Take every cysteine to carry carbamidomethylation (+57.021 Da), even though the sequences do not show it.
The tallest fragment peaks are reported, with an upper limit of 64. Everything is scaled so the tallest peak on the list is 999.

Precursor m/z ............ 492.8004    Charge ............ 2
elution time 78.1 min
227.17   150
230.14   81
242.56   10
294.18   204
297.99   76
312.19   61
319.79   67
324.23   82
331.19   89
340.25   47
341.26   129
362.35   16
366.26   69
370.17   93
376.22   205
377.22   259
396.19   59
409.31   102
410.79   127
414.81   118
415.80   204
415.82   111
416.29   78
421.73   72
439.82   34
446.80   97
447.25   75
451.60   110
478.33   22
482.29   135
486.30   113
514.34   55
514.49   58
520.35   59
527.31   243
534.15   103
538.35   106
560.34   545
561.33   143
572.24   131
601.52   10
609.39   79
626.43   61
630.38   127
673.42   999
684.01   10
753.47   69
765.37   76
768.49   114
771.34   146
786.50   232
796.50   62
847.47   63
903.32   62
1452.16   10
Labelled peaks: 227.17 -> int LI, 294.18 -> b3-H2O, 312.19 -> b3, 376.22 -> y3, 447.25 -> y4, 520.35 -> b5-H2O, 538.35 -> b5, 560.34 -> y5, 609.39 -> b6, 673.42 -> y6, 768.49 -> y7-H2O, 786.50 -> y7
Proposed peptide: TPLILATQK
Match confidence: very strong, 99%
Chemical formula: C45H81N11O13
Calculated monoisotopic mass: 983.6015 Da
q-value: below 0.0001
Neutral mass: 983.586 Da

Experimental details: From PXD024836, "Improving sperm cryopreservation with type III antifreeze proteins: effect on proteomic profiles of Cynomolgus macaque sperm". Proteins were proteolysed with trypsin. Spectra from timsTOF Pro.